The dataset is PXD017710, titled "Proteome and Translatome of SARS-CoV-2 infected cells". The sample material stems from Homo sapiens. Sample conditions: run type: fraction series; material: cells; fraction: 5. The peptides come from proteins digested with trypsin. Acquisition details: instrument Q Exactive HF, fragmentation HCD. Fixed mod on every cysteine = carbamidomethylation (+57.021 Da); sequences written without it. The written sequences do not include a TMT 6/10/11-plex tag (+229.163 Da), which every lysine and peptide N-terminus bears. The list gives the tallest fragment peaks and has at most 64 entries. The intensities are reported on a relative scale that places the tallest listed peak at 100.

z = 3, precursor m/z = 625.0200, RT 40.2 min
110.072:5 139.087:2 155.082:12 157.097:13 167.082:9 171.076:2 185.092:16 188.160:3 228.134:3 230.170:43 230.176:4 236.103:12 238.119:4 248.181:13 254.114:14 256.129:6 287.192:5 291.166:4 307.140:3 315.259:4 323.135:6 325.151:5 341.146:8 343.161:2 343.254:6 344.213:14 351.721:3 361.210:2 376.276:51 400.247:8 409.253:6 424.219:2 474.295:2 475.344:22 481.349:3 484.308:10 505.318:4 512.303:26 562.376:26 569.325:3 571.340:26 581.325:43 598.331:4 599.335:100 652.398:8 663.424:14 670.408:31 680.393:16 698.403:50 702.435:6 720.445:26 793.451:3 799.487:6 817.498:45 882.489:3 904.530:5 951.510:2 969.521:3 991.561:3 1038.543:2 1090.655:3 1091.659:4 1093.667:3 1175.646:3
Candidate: GGPASVPSSSPGTSVK - firm
Mods: only the fixed ones | Elemental formula: C75[13C]8H139N19[15N]2O27 | Theoretical neutral mass: 1872.0358 Da | Precursor error: +1.2 ppm | Explained intensity: 83% | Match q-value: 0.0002 | Measured neutral mass: 1872.038 Da
Assignments: b5 (599.335) | y1 (376.276) | b6 (698.403) | y6 (817.498) | b5-H2O (581.325) | intact tag (230.170) | a6 (670.408) | y3 (562.376) | b4 (512.303) | y5 (720.445) | a5 (571.340) | y2 (475.344) | b6-H2O (680.393) | int. PS (185.092) | y4 (663.424) | b2 (344.213) | int. PS-CO (157.097) | int. GP (155.082) | a4 (484.308) | int. PS-H2O (167.082) | y6-H2O++ (400.247) | y6-H2O (799.487) | int. PAS (256.129) | y5-H2O (702.435) | y6++ (409.253) | b1 (287.192) | y7 (904.530) | int. PAS-H2O (238.119) | y5-H2O++ (351.721) | b8 (882.489) | b9 (969.521) | y8 (991.561) | y10 (1175.646) | b10-H2O (1038.543) | int. SPGT (343.161) | b9-H2O (951.510)